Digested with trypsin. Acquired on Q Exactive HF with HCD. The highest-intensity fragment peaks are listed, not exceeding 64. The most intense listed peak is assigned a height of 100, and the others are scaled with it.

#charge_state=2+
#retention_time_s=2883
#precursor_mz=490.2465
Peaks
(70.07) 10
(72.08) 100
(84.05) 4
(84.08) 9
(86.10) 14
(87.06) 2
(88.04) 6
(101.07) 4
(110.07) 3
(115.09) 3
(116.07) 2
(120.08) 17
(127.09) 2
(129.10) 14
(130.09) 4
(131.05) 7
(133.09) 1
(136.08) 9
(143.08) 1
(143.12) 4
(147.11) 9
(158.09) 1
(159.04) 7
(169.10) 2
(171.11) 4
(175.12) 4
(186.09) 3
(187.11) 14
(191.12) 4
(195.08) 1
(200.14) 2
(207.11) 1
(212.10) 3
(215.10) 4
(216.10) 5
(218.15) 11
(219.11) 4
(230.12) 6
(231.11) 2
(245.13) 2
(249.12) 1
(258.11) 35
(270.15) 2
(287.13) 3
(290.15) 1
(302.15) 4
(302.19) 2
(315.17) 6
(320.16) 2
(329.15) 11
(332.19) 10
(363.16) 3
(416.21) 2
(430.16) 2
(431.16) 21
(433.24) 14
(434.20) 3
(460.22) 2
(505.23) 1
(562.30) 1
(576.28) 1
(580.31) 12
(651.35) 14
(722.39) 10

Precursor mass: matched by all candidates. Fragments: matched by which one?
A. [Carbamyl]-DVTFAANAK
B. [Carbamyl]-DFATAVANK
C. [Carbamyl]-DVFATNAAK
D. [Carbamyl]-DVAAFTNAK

Best fit: D
Count of matched b and y ions: 6 for A, 3 for B, 5 for C and 10 for D.

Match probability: 90%
Peak annotations:
ion	m/z
imm(V)	72.08
imm(K-NH3)	84.08
imm(N)	87.06
imm(D)	88.04
internal AA-CO	115.09
imm(F)	120.08
y1-H2O	129.10
y1-NH3	130.09
a1	131.05
internal AA	143.08
internal VA-CO	143.12
y1	147.11
internal NA-CO	158.09
b1	159.04
internal VA	171.11
internal NA	186.09
internal AF-CO	191.12
y2-H2O	200.14
internal TN	216.10
y2	218.15
internal AF	219.11
a2	230.12
internal FT-H2O	231.11
internal FT	249.12
b2	258.11
internal TNA	287.13
internal AAF	290.15
y3-NH3	315.17
internal AFT	320.16
b3	329.15
y3	332.19
internal FTN	363.16
y4-NH3	416.21
y4	433.24
internal AFTN	434.20
y5-H2O	562.30
y5	580.31
y6	651.35
y7	722.39